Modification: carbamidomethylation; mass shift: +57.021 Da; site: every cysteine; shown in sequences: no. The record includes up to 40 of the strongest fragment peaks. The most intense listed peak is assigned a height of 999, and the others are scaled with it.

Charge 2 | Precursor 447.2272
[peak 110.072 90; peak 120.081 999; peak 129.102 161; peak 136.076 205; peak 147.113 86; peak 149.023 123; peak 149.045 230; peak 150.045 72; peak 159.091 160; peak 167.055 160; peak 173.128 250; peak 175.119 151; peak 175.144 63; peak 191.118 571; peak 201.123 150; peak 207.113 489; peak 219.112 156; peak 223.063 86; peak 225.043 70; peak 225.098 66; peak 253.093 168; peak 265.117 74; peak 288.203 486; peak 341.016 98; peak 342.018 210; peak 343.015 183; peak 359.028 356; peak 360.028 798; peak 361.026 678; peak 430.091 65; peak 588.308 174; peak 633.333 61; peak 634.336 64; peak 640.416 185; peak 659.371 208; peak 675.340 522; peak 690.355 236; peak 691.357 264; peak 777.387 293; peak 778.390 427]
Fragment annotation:
  175.119 y_1+ +R
  288.203 y_2+ +I
  588.308 y_6+
  675.340 y_7+ +S
  219.112 b_2+ +AF
  191.118 a_2+
  120.081 imm. F
Candidates:
- AFSGGADIR (confidence 0.98)
Modifications: none
Precursor mass error: -0.5 ppm
Explained intensity: 31%
Precursor neutral mass: 892.440 Da
Order taken from the database: A1-F2, G4-D7

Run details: Protease for the digest: trypsin. Recorded with HCD fragmentation (instrument: Q Exactive HF).